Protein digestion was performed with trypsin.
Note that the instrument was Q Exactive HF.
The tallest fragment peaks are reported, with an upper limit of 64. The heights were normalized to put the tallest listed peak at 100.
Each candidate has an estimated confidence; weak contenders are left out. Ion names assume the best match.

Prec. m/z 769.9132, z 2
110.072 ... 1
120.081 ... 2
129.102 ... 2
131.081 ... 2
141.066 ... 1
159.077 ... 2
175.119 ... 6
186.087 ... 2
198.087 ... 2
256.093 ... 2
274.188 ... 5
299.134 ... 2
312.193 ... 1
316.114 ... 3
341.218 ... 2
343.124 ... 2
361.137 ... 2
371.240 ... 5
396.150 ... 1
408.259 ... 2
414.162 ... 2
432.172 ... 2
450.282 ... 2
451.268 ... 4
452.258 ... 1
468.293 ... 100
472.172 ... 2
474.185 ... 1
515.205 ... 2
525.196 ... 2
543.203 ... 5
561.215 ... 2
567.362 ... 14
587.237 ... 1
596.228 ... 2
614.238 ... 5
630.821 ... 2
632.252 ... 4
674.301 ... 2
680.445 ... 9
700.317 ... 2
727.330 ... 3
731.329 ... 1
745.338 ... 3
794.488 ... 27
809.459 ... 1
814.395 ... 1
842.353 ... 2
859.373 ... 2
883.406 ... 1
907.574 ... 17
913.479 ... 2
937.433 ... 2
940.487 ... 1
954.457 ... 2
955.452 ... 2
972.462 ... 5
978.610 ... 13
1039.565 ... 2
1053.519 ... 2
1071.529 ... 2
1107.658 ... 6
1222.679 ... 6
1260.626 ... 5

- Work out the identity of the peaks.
  131.081 → a2
141.066 → b2-H2O
159.077 → b2
175.119 → y1
198.087 → b3-H2O
274.188 → y2
299.134 → b4-H2O
316.114 → internal DEA
341.218 → internal INL
361.137 → internal SGTD
371.240 → y3
414.162 → b5-H2O
432.172 → b5
450.282 → y4-H2O
451.268 → y4-NH3
468.293 → y4
543.203 → b6-H2O
561.215 → b6
567.362 → y5
614.238 → b7-H2O
632.252 → b7
680.445 → y6
727.330 → b8-H2O
745.338 → b8
794.488 → y7
842.353 → b9-NH3
859.373 → b9
907.574 → y8
954.457 → b10-H2O
955.452 → b10-H2O+i
972.462 → b10
978.610 → y9
1053.519 → b11-H2O
1071.529 → b11
1107.658 → y10
1222.679 → y11

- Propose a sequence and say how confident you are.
  ASGTDEAINLVPPVR 0.99

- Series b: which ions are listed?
  b2, b5, b6, b7, b8, b9, b10 and b11.

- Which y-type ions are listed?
  y1, y2, y3, y4, y5, y6, y7, y8, y9, y10 and y11.

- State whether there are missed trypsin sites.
  None were missed.